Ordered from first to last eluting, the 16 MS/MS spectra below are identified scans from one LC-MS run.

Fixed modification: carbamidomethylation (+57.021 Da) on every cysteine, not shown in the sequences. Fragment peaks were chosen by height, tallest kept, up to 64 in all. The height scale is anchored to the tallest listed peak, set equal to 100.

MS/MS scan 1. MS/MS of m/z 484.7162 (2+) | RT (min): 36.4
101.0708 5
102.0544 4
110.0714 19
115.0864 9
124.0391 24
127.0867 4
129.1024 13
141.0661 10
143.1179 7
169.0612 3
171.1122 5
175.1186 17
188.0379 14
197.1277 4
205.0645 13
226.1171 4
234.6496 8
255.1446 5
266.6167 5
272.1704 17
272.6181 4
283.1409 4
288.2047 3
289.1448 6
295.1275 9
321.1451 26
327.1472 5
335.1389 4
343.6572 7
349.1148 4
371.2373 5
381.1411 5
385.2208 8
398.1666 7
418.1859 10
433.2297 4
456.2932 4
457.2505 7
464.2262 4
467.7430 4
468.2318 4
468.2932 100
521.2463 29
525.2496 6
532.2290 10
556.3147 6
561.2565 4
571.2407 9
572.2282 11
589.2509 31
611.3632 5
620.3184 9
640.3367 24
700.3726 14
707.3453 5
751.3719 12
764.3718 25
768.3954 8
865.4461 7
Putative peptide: GM[Oxidation]GSVGAM[Oxidation]AR (prob. 99%)
PTMs: oxidation on M2 and oxidation on M8 | Share of listed intensity explained: 22% | Order not fixed by the main ion series: G1-M2, A7-A9
Ions assigned:
141.0661  b2-CH4SO
175.1186  y1
205.0645  b2
349.1148  b4
457.2505  y5-CH4SO
464.2262  y4
521.2463  y5
556.3147  y6-CH4SO
620.3184  y6
700.3726  y8-CH4SO
707.3453  y7
764.3718  y8
Apparently also in the isolation window: RNM[Oxidation]NGPQGDPVPR (3+), giving y2 272.1704, y3 371.2373, b3 418.1859, y4 468.2932, b4 532.2290, b5 589.2509, y6 640.3367, y7 768.3954, y8 865.4461

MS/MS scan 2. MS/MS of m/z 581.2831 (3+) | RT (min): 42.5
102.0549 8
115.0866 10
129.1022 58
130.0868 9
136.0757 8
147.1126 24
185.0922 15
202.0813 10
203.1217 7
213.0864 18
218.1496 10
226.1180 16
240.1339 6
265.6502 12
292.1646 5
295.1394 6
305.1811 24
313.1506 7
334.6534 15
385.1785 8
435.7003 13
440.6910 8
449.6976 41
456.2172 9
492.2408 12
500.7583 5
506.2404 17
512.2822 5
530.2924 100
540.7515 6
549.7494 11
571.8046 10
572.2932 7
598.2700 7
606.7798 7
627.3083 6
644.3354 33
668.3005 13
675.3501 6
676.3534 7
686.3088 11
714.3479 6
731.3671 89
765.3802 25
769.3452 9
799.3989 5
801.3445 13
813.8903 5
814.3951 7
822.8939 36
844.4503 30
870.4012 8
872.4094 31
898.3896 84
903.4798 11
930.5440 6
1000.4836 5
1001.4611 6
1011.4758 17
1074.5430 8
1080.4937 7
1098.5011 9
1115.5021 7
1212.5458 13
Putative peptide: PDSRPDTELSNPQSAK (prob. 99%)
PTMs: none | Share of listed intensity explained: 80% | Order not fixed by the main ion series: S3-R4, P5-D6, P12-Q13
Ions assigned:
102.0549  imm E
129.1022  y1-H2O
130.0868  y1-NH3
147.1126  y1
185.0922  a2
202.0813  int SN
213.0864  b2
218.1496  y2
226.1180  int PQ
265.6502  y5^2
295.1394  int PQS-H2O
305.1811  y3
313.1506  int PQS
334.6534  b6^2
385.1785  b7^2
440.6910  b8-H2O^2
449.6976  b8^2
456.2172  b4
506.2404  b9^2
512.2822  y5-H2O
530.2924  y5
540.7515  b10-H2O^2
598.2700  b11-NH3^2
606.7798  b11^2
627.3083  y6-NH3
644.3354  y6
668.3005  b6
714.3479  y7-NH3
731.3671  y7
765.3802  y14^2
769.3452  b7
813.8903  y15-H2O^2
814.3951  y15-H2O^2 isotope
822.8939  y15^2
844.4503  y8
898.3896  b8
1011.4758  b9
1074.5430  y10
1080.4937  b10-H2O
1098.5011  b10
1212.5458  b11

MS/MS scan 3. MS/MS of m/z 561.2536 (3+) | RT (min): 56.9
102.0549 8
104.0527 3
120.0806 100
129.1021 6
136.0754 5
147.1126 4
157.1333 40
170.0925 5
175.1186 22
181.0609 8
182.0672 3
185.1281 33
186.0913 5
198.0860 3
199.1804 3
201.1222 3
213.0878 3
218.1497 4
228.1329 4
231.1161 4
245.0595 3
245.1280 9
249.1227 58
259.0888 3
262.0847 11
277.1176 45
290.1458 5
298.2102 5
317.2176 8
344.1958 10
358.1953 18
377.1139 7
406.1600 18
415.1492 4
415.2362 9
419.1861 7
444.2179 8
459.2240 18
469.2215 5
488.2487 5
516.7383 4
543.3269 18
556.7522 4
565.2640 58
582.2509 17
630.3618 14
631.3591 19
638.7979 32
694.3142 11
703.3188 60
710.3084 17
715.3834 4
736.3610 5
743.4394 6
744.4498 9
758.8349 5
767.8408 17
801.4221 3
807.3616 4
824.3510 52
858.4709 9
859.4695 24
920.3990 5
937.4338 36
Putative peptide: FEEFPDSDARPSER (prob. 99%)
PTMs: none | Share of listed intensity explained: 52% | Order not fixed by the main ion series: S7-D8, A9-R10, P11-E13
Ions assigned:
102.0549  imm E
120.0806  imm F
175.1186  y1
213.0878  int PD
245.1280  int FP
249.1227  a2
277.1176  b2
358.1953  y6^2
406.1600  b3
459.2240  y8^2
488.2487  y4
516.7383  y9^2
556.7522  y10-NH3^2
565.2640  y10^2
638.7979  y11^2
694.3142  y12-H2O^2
703.3188  y12^2
715.3834  y6
758.8349  y13-H2O^2
767.8408  y13^2
Apparently also in the isolation window: NM[Oxidation]DLSPTGIR (2+), giving b2 262.0847, b3 377.1139, y5 543.3269, y7 743.4394, y8 858.4709

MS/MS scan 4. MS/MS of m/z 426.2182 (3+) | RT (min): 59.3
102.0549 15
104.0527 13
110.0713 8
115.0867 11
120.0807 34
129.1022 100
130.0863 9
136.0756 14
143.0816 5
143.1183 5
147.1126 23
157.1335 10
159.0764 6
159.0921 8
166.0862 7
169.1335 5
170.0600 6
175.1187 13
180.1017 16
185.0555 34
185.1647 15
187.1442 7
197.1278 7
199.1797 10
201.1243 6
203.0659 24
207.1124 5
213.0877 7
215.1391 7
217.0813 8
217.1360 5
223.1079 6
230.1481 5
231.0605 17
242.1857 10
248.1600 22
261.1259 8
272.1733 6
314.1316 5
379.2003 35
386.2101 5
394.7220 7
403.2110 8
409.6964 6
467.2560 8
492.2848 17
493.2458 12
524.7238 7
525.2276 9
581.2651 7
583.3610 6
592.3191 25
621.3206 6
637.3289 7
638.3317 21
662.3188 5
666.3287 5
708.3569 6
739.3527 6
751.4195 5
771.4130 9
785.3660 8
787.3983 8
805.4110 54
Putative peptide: DDLKPSEIMTK (prob. 99%)
PTMs: none | Share of listed intensity explained: 47% | Order not fixed by the main ion series: none
Ions assigned:
102.0549  imm E
104.0527  imm M
129.1022  y1-H2O
130.0863  y1-NH3
147.1126  y1
203.0659  a2
230.1481  y2-H2O
231.0605  b2
248.1600  y2
314.1316  int PSE
379.2003  y3
403.2110  y7^2
467.2560  y8^2
492.2848  y4
621.3206  y5
708.3569  y6
785.3660  b7
787.3983  y7-H2O
805.4110  y7

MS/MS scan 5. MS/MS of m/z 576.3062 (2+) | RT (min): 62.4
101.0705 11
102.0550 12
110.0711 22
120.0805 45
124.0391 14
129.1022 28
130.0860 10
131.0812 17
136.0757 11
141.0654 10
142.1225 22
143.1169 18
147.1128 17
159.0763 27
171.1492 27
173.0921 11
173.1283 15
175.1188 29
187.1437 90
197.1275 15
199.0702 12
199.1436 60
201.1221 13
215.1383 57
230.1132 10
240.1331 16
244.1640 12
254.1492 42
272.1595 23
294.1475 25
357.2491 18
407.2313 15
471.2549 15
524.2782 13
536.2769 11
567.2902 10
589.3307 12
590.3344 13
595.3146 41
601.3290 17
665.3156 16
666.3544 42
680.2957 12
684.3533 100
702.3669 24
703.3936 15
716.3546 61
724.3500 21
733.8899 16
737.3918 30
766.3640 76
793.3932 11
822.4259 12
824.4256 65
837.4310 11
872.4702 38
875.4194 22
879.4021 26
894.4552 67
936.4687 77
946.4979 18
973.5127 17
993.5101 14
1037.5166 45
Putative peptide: ASVGLEYGVEK (prob. 90%)
PTMs: none | Share of listed intensity explained: 17% | Order not fixed by the main ion series: A1-S2, Y7-E10
Ions assigned:
102.0550  imm E
129.1022  y1-H2O
130.0860  y1-NH3
131.0812  a2
136.0757  imm Y
141.0654  b2-H2O
147.1128  y1
159.0763  b2
240.1331  b3-H2O
567.2902  parent-H2O^2
595.3146  y5
724.3500  y6
837.4310  y7
894.4552  y8
Apparently also in the isolation window: ITGITEEIM[Oxidation]K (2+), giving b2 215.1383, b3 272.1595, y2 294.1475, y3 407.2313, y4 536.2769, y5 665.3156, y6 766.3640, y8 936.4687, y9 1037.5166

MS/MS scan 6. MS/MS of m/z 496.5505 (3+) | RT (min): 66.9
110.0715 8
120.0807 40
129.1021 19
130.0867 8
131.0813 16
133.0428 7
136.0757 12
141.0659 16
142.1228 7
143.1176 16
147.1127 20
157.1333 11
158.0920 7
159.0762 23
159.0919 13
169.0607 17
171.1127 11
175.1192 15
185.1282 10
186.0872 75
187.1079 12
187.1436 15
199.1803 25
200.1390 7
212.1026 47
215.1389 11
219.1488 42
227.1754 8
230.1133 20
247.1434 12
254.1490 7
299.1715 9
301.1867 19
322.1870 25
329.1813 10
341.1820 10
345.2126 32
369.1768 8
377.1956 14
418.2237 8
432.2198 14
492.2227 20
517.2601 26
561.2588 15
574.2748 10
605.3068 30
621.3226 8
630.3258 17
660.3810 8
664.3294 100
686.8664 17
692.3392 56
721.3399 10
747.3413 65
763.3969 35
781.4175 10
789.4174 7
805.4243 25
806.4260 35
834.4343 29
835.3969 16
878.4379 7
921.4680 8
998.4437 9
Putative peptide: LTDCYNFHDFR (prob. 90%)
PTMs: only the fixed ones | Share of listed intensity explained: 13% | Order not fixed by the main ion series: L1-T2, D3-C4, Y5-N6, H8-D9
Ions assigned:
110.0715  imm H
120.0807  imm F
133.0428  imm C(cam)
136.0757  imm Y
158.0920  y1-NH3
175.1192  y1
187.1436  a2
215.1389  b2
322.1870  y2
574.2748  y4
721.3399  y5
998.4437  y7
Apparently also in the isolation window: ANLSLDAMR (2+), giving b2 186.0872, b3 299.1715, y3 377.1956, y4 492.2227, y5 605.3068, y6 692.3392, y7 805.4243

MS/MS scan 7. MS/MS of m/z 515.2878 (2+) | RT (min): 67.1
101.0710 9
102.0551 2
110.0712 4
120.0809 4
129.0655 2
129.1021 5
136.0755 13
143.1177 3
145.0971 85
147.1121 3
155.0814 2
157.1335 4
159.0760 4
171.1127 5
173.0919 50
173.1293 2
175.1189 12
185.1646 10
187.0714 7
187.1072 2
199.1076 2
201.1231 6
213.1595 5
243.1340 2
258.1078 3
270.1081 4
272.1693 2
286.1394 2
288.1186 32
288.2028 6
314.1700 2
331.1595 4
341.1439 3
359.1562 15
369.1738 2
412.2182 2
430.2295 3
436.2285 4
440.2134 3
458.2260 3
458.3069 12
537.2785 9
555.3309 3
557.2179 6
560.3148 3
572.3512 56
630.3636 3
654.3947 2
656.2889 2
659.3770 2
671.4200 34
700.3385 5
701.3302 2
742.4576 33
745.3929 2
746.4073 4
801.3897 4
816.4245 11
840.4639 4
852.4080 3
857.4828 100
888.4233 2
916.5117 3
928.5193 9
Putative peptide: TADAVNGLLR (prob. 99%)
PTMs: none | Share of listed intensity explained: 77% | Order not fixed by the main ion series: G7-L8
Ions assigned:
143.1177  int AV-CO
145.0971  a2
155.0814  b2-H2O
159.0760  int AD-CO
171.1127  int AV
173.0919  b2
175.1189  y1
187.0714  int AD
258.1078  int ADA
270.1081  b3-H2O
286.1394  int DAV
288.1186  b3
288.2028  y2
331.1595  a4
341.1439  b4-H2O
359.1562  b4
430.2295  a5
440.2134  b5-H2O
458.2260  b5
458.3069  y4
572.3512  y5
654.3947  y6-NH3
671.4200  y6
742.4576  y7
840.4639  y8-NH3
857.4828  y8
928.5193  y9
Apparently also in the isolation window: TPEDNVSTYTFNR (3+), giving b2 199.1076, y3 436.2285, y4 537.2785, b5 557.2179, b6 656.2889, y5 700.3385, y6 801.3897, y7 888.4233

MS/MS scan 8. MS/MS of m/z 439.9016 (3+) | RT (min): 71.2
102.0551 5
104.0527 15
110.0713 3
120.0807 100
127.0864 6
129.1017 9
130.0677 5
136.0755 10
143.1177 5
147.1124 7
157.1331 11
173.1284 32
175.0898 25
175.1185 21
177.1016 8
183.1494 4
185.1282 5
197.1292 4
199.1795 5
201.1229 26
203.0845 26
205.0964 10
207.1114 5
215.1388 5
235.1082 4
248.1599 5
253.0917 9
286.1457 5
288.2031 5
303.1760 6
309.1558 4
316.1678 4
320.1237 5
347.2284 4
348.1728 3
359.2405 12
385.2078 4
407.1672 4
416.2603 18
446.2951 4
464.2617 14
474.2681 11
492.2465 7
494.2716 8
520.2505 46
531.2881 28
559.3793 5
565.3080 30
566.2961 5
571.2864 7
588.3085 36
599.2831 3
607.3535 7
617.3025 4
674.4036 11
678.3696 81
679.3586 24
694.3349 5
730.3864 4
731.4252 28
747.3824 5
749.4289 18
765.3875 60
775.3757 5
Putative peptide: DHPGLPLNDAIR (prob. 99%)
PTMs: none | Share of listed intensity explained: 19% | Order not fixed by the main ion series: D1-H2, P3-G4
Ions assigned:
110.0713  imm H
175.1185  y1
253.0917  b2
286.1457  y5-NH3^2
288.2031  y2
309.1558  b6^2
359.2405  y3
407.1672  b4
474.2681  y4
520.2505  b5
571.2864  y5-NH3
588.3085  y5
617.3025  b6
730.3864  b7

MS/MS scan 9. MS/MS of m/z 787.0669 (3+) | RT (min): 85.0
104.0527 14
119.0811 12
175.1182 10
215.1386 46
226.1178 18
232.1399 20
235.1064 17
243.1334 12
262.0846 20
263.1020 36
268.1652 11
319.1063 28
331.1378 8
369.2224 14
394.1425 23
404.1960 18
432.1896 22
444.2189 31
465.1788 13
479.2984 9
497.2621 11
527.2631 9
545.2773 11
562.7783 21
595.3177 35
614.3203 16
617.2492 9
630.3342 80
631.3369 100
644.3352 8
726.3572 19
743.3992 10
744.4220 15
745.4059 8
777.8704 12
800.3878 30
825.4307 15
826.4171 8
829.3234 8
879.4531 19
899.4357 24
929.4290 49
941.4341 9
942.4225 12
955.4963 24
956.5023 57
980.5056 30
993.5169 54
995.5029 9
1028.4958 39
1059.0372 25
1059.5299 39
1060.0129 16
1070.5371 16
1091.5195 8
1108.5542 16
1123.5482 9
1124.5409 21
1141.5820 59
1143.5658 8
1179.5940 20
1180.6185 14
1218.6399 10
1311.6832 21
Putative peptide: EIPSGFRQPEPQPAVMPEPPR (prob. 90%)
PTMs: none | Share of listed intensity explained: 26% | Order not fixed by the main ion series: E1-I2, P3-E10, P11-Q12, P13-A14, P17-E18
Ions assigned:
104.0527  imm M
175.1182  y1
215.1386  a2
243.1334  b2
268.1652  int PAV
369.2224  y3
497.2621  y9^2
562.7783  b10-NH3^2
595.3177  y5
726.3572  y6
825.4307  y7
993.5169  y9
995.5029  b9-NH3
1059.0372  y19^2
1059.5299  y19^2 isotope
1123.5482  b10-H2O
1124.5409  b10-NH3
1218.6399  y11

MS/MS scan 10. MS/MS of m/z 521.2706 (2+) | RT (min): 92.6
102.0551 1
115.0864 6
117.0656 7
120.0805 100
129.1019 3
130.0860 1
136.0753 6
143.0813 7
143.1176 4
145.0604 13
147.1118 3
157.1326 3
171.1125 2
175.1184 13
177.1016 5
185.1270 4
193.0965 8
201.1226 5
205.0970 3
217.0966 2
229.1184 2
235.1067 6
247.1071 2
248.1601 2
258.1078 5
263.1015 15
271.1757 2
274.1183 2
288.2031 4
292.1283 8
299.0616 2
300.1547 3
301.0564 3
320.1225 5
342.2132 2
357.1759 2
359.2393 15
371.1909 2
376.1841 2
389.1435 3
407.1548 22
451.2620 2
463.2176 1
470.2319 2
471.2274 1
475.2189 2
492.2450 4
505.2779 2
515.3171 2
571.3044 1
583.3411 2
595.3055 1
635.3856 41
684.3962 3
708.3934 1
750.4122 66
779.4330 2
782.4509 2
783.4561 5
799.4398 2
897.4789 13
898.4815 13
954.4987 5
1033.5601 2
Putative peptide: SGFDIYALR (prob. 99%)
PTMs: none | Share of listed intensity explained: 81% | Order not fixed by the main ion series: I5-Y6
Ions assigned:
117.0656  a2
120.0805  imm F
136.0753  imm Y
145.0604  b2
157.1326  int AL-CO
175.1184  y1
177.1016  int GF-CO
185.1270  int AL
201.1226  int DI-CO
205.0970  int GF
229.1184  int DI
235.1067  int YA
263.1015  int FD
271.1757  y2-NH3
274.1183  b3-H2O
288.2031  y2
292.1283  b3
320.1225  int GFD
342.2132  y3-NH3
359.2393  y3
376.1841  int FDI
389.1435  b4-H2O
407.1548  b4
463.2176  int DIYA
505.2779  y4-NH3
635.3856  y5
750.4122  y6
897.4789  y7
898.4815  y7 isotope
954.4987  y8
Apparently also in the isolation window: KLEAELVAIDGIYK (3+), giving y1 147.1118, b5 571.3044, y5 595.3055, y6 708.3934, y7 779.4330, b7 783.4561

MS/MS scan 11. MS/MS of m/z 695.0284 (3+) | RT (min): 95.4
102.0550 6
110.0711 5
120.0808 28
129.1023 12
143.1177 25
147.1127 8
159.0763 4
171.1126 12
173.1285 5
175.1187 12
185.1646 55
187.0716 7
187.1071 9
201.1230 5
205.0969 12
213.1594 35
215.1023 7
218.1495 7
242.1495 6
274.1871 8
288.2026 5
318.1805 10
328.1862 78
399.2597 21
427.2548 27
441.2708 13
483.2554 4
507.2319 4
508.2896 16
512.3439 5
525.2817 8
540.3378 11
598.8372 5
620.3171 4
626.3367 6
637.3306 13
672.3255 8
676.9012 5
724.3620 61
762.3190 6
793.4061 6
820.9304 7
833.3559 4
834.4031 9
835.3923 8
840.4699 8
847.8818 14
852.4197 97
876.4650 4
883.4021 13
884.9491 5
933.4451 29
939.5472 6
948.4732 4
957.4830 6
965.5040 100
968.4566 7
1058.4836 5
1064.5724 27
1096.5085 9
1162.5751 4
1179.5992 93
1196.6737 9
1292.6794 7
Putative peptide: ADESNDVGLGVLIKPADDVR (prob. 90%)
PTMs: none | Share of listed intensity explained: 5% | Order not fixed by the main ion series: A1-D2, E3-V7, G8-K14, P15-D18
Ions assigned:
102.0550  imm E
159.0763  a2
175.1187  y1
187.0716  b2
274.1871  y2
672.3255  y6
676.9012  y13^2
Apparently also in the isolation window: FGLAGFEQHYPSELSGGMR (3+), giving b2 205.0969, b3 318.1805, y5 507.2319, y6 620.3171, y9 933.4451, y10 1096.5085

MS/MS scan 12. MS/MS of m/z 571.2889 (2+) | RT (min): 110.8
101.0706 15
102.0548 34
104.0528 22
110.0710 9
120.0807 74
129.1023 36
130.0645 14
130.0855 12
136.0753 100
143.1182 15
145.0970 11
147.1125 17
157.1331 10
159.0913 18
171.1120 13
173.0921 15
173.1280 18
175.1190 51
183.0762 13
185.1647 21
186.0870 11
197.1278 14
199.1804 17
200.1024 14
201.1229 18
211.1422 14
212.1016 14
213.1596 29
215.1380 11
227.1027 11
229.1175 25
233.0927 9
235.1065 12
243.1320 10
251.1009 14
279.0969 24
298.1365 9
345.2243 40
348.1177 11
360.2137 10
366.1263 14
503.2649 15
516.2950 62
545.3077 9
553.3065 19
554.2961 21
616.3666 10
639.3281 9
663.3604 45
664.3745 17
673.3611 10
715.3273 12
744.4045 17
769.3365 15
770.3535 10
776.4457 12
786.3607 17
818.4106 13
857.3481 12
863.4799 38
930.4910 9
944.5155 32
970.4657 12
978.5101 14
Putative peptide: YDSLFPLMR (prob. 99%)
PTMs: none | Share of listed intensity explained: 39% | Order not fixed by the main ion series: P6-M8
Ions assigned:
104.0528  imm M
120.0807  imm F
136.0753  imm Y
175.1190  y1
251.1009  a2
279.0969  b2
348.1177  b3-H2O
366.1263  b3
516.2950  y4
663.3604  y5
776.4457  y6
818.4106  b7-H2O
863.4799  y7
978.5101  y8

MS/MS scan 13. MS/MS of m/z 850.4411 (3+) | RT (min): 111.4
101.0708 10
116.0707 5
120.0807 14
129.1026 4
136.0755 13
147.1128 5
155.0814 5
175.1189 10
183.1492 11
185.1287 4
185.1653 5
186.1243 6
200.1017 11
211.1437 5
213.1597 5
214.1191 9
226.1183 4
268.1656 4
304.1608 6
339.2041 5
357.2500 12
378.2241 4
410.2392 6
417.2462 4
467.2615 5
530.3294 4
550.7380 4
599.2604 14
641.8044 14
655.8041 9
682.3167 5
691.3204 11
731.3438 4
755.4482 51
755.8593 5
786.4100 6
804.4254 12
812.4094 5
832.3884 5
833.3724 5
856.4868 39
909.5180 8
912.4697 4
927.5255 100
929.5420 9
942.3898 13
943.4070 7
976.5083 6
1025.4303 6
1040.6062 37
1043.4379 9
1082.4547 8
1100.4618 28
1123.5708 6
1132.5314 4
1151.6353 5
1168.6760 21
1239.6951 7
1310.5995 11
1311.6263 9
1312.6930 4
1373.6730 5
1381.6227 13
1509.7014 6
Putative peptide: FEGLHDDGATGPLAQIATPQLIER (prob. 99%)
PTMs: none | Share of listed intensity explained: 75% | Order not fixed by the main ion series: F1-A9, P19-Q20
Ions assigned:
101.0708  imm Q
120.0807  imm F
155.0814  int GP
175.1189  y1
183.1492  int PL-CO
185.1287  int LA
200.1017  int AQ
211.1437  int PL
226.1183  int PQ
268.1656  int GPL
304.1608  y2
339.2041  int PQL
378.2241  y6^2
410.2392  int PLAQ
417.2462  y3
530.3294  y4
550.7380  b11^2
599.2604  b12^2
655.8041  b13^2
682.3167  b14-H2O^2
691.3204  b14^2
755.4482  y6
856.4868  y7
909.5180  y8-H2O
927.5255  y8
942.3898  b9
1025.4303  b10-H2O
1040.6062  y9
1043.4379  b10
1082.4547  b11-H2O
1100.4618  b11
1123.5708  b22^2
1151.6353  y10-NH3
1168.6760  y10
1239.6951  y11
1310.5995  b13
1381.6227  b14
1509.7014  b15

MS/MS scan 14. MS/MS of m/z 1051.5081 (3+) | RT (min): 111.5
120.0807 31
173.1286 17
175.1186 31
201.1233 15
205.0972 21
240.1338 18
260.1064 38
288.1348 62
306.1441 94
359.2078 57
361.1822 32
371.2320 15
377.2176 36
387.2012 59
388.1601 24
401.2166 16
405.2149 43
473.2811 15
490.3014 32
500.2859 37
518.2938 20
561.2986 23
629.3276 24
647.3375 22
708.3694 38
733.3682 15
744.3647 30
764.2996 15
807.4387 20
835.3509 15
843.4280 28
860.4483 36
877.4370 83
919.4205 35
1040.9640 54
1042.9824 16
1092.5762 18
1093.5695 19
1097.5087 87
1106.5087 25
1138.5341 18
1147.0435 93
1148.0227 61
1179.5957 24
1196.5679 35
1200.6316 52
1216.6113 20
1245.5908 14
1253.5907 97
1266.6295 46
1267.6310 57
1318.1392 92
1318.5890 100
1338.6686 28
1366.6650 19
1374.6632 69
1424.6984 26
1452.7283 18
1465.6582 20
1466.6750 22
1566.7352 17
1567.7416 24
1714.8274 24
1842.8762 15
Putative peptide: FGTVLENVVLNESREPDFNDGSLTENTR (prob. 99%)
PTMs: none | Share of listed intensity explained: 59% | Order not fixed by the main ion series: F1-G2, N11-E12, S13-E15, P16-D17, N19-D20, G21-T27
Ions assigned:
120.0807  imm F
173.1286  int TV-CO
175.1186  y1
201.1233  int TV
205.0972  b2
288.1348  b3-H2O
306.1441  b3
371.2320  int GTVL
377.2176  a4
387.2012  b4-H2O
405.2149  b4
490.3014  a5
500.2859  b5-H2O
518.2938  b5
629.3276  b6-H2O
647.3375  b6
744.3647  b7-NH3
843.4280  b8-NH3
860.4483  b8
877.4370  y8
919.4205  y16^2
1040.9640  y18^2
1097.5087  y19^2
1106.5087  y10
1138.5341  b20^2
1147.0435  y20^2
1196.5679  y21^2
1253.5907  y11
1318.1392  y23^2
1374.6632  y24^2
1465.6582  y13
Apparently also in the isolation window: MQQFDNASSGDIVFSLADR (2+), giving b2 260.1064, y3 361.1822, y5 561.2986, y6 708.3694, b6 764.2996, y7 807.4387, y10 1092.5762, y11 1179.5957, y12 1266.6295, y15 1566.7352

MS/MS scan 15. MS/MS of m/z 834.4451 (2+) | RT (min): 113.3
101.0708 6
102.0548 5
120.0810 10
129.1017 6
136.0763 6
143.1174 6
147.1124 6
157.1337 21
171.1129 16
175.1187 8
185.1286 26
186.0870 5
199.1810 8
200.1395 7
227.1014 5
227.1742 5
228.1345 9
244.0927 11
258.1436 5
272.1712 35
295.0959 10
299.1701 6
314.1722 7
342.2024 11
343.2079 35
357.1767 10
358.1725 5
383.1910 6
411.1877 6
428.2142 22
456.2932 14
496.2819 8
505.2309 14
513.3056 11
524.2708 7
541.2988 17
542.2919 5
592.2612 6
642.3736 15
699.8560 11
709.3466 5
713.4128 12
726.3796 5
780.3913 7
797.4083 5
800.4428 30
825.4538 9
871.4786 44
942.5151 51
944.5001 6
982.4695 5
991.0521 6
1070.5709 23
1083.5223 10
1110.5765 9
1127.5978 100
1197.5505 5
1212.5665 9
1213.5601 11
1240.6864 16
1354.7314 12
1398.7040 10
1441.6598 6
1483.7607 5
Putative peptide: ALENLGQAASAWLAPR (prob. 99%)
PTMs: none | Share of listed intensity explained: 76% | Order not fixed by the main ion series: A1-L2
Ions assigned:
101.0708  imm Q
102.0548  imm E
143.1174  int LG-CO
157.1337  a2
171.1129  int LG
175.1187  y1
185.1286  b2
186.0870  int GQ
200.1395  int NL-CO
228.1345  int NL
244.0927  int EN
272.1712  y2
299.1701  int LGQ
314.1722  b3
343.2079  y3
357.1767  int LEN
358.1725  int QAAS
411.1877  b4-NH3
428.2142  b4
456.2932  y4
513.3056  a5
524.2708  b5-NH3
541.2988  b5
642.3736  y5
709.3466  b7-NH3
713.4128  y6
726.3796  b7
780.3913  b8-NH3
797.4083  b8
800.4428  y7
871.4786  y8
942.5151  y9
1070.5709  y10
1110.5765  y11-NH3
1127.5978  y11
1240.6864  y12
1354.7314  y13
1483.7607  y14

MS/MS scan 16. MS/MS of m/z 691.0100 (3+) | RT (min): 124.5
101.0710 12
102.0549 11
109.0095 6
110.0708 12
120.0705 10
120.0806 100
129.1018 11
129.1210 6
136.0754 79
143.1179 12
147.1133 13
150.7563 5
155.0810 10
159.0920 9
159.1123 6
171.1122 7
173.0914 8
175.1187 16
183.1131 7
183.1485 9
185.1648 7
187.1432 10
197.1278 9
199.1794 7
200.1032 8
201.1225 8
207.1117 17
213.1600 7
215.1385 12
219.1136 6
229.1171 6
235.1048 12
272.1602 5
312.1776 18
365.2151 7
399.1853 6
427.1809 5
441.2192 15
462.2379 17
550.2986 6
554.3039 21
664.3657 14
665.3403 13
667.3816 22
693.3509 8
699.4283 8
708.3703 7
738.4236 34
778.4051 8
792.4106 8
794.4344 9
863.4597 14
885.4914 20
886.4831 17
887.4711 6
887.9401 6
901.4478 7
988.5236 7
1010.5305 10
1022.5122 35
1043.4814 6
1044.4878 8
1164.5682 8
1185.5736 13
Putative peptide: GLTICDATSAAFAQALDFAK (prob. 90%)
PTMs: only the fixed ones | Share of listed intensity explained: 30% | Order not fixed by the main ion series: G1-L2, I4-A11, A13-Q14, A15-D17, F18-A19
Ions assigned:
101.0710  imm Q
120.0806  imm F
129.1018  y1-H2O
143.1179  a2
147.1133  y1
171.1122  b2
183.1131  y3^2
201.1225  y2-NH3
272.1602  b3
365.2151  y3
462.2379  y4-H2O
664.3657  y6
863.4597  y8
1010.5305  y9
1043.4814  b11-H2O
1044.4878  b11-H2O isotope

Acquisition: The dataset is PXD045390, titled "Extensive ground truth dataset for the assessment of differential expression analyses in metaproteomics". The protein sample was treated with trypsin for digestion. Instrument: Orbitrap Exploris 480; fragmentation: HCD.